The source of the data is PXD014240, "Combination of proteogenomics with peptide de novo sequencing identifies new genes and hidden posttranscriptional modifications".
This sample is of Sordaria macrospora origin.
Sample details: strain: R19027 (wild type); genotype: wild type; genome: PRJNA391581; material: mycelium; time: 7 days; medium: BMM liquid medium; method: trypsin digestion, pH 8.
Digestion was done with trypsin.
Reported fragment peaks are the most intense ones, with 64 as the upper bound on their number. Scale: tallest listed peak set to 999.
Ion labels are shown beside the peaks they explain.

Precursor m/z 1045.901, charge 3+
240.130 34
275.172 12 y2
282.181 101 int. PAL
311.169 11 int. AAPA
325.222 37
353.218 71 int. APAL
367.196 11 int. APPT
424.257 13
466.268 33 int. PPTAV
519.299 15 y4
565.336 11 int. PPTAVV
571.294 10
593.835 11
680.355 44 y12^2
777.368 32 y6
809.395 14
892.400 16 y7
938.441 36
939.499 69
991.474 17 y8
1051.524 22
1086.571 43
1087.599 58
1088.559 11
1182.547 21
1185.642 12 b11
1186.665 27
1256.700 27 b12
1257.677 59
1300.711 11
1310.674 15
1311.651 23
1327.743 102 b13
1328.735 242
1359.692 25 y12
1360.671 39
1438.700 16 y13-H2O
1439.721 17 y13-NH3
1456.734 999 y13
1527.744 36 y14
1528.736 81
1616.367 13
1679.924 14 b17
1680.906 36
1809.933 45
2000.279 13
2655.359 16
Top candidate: KLVGNNALEFVAAPALAPPTAVVDEELMQK
Assignment confidence: strong, 90%
Calculated mass: 3134.6686 Da
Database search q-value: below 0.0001
Neutral mass: 3134.681 Da
Order not shown by the fragments: K1-V11, P14-L16, P19-V22, L27-M28, Q29-K30